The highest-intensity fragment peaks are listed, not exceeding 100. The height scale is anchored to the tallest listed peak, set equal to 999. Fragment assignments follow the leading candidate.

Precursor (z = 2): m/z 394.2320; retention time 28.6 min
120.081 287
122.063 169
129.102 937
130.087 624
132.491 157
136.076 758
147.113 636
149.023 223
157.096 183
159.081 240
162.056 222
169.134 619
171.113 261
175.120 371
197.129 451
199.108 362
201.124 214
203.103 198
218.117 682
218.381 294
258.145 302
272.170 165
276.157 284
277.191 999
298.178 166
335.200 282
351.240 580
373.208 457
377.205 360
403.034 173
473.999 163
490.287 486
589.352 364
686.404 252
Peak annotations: {"y1-H2O": 129.102, "y1-NH3": 130.087, "y1": 147.113, "a2": 171.113, "b2": 199.108, "y2-H2O": 258.145, "y2": 276.157, "b3": 298.178, "y6-NH3^2+": 335.200, "y3": 377.205, "y4": 490.287, "y5": 589.352, "y6": 686.404}
Best hit: TPVLTEK
Estimated confidence: firm, 99%
Alternative assignments: -
PTMs: none | Precursor mass error: +0.9 ppm | Bond coverage: 6 of 6 | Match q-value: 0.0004 | Residues the ladder does not order: none

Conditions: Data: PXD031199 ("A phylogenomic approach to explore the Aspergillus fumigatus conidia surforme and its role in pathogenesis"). Sample details: material: conidial surface peptides (trypsin shaving); medium: potato dextrose agar. The digest was prepared with trypsin. MS/MS acquired on Q Exactive HF.